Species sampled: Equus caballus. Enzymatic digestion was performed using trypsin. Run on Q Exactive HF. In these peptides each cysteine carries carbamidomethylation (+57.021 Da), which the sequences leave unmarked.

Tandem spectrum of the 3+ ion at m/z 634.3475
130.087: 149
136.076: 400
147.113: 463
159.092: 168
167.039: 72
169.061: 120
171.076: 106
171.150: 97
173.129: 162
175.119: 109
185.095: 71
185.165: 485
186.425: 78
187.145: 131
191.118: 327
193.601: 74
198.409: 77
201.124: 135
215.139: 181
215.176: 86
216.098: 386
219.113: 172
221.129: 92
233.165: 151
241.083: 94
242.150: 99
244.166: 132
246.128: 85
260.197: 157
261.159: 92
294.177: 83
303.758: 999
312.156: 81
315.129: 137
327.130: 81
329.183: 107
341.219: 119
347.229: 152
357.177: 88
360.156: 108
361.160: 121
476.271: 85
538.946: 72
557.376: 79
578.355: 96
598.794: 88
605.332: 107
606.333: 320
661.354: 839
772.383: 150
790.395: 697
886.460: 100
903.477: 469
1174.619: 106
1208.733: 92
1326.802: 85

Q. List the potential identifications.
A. VLQSQLDTLLEGQESIK 0.99

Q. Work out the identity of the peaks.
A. 130.087 y1-17 | 147.113 y1 | 185.165 a2 | 260.197 y2 | 315.129 internal EGQ | 329.183 internal LQS | 341.219 b3 | 347.229 y3 | 357.177 internal QLD | 476.271 y4 | 661.354 y6 | 772.383 y7-18 | 790.395 y7 | 886.460 y8-17 | 903.477 y8

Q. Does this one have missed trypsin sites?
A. It has none.

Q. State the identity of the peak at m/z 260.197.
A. m/z: 260.197 | Ion: y2 | Description: the last 2 residues (IK), charge 1+

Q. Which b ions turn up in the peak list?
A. b3.

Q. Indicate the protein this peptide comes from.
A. Tripartite motif-containing protein 2 (TRIM2, A0A3Q2LI79), residues 297 to 313.